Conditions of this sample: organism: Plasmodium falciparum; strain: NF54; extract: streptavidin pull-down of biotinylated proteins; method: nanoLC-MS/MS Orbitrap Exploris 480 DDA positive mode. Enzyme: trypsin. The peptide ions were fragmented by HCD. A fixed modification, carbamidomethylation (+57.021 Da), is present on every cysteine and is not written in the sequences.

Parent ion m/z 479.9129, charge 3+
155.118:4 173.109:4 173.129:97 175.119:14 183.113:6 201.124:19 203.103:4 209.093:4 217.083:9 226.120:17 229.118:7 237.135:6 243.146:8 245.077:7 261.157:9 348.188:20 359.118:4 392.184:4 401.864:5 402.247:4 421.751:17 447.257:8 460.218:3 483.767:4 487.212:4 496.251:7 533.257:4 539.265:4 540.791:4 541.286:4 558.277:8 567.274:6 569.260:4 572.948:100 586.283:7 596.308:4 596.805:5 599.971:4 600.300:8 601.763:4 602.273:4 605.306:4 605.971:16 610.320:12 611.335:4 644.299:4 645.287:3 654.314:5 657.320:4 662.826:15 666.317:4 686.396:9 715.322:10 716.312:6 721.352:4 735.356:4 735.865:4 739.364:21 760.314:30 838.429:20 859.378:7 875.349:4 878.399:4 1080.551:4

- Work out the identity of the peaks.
  y2+ (261.157) | y3+ (348.188) | y4+ (447.257) | y5+ (610.320) | y6+ (739.364) | y7+ (838.429) | y8++ (483.767) | y9++ (540.791) | y10++ (605.306) | y11++ (662.826) | b2+ (229.118) | b5+ (600.300) | y2-H2O+ (243.146) | y6-H2O+ (721.352) | y10-H2O++ (596.308) | y10-NH3++ (596.805) | y11-NH3++ (654.314) | a2+ (201.124) | int(DEN) (359.118) | int(VEY) (392.184) | int(DENK) (487.212)

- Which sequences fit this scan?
  IDENKVEYVSNK - 99%

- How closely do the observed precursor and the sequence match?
  Error +1.5 ppm vs. calculated m/z 479.9122.

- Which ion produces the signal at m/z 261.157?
  m/z 261.157 is labelled y2+, which refers to the last 2 residues (NK), charge 1+.

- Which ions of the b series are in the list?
  b2 and b5.

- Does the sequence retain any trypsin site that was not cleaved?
  The enzyme failed to cut after K5, giving a count of 1.